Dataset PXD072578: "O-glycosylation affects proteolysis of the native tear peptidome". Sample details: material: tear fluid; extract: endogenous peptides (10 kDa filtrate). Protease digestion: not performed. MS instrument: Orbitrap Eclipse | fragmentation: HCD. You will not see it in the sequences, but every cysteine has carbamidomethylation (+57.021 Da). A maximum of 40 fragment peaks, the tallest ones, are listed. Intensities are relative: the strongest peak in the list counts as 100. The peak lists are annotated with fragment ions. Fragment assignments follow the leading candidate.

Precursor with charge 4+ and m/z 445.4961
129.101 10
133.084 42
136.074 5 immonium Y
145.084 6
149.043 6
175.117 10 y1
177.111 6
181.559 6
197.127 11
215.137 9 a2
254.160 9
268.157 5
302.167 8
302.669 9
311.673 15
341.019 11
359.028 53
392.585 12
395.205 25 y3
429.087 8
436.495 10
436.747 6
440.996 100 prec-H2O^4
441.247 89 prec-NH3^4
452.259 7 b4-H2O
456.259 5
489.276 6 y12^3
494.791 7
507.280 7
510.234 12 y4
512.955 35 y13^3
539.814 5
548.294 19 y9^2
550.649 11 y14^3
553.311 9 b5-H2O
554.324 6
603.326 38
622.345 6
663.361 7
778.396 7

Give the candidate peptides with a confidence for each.
ELARTLKRLGMDGYR, probability 99%

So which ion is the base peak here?
The signal at m/z 440.996 corresponds to prec-H2O^4, namely the whole peptide after loss of water.

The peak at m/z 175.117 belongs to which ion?
m/z 175.117 is assigned as y1, that is, the last residue (R), charge 1+.